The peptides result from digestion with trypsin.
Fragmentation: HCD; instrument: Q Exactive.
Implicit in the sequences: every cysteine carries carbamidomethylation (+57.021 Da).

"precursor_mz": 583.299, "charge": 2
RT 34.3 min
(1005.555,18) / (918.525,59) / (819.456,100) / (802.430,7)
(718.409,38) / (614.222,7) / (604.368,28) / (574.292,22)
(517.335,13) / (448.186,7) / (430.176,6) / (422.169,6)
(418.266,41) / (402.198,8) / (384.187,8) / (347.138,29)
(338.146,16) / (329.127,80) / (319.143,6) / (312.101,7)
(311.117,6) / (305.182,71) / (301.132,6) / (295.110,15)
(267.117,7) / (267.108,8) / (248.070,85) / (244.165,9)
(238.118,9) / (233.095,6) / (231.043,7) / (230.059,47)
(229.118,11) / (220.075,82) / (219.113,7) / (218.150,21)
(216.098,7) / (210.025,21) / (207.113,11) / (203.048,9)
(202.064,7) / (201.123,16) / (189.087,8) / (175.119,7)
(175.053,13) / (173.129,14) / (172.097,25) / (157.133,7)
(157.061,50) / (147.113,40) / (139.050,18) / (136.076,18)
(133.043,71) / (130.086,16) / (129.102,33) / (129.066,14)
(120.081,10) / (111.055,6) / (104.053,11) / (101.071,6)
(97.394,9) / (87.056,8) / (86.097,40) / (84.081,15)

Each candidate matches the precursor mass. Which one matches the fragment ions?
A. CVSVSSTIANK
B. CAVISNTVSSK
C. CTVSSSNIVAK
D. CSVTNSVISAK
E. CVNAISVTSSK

Select D (CSVTNSVISAK).

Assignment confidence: 0.99
Peaks accounted for:
y1: 147.113
y2: 218.150
y3: 305.182
y4: 418.266
y5: 517.335
y6: 604.368
y7: 718.409
y8: 819.456
y9: 918.525
y10: 1005.555
b2: 248.070
b3: 347.138
b4: 448.186
y1-18: 129.102
y1-17: 130.086
y2-17: 201.123
y8-17: 802.430
b2-18: 230.059
b3-18: 329.127
b4-18: 430.176
a1: 133.043
a2: 220.075
a3: 319.143
prec-18^2: 574.292
int(TN): 216.098
int(SVTN): 402.198
imm(K-17): 84.081
imm(L/I): 86.097
imm(N): 87.056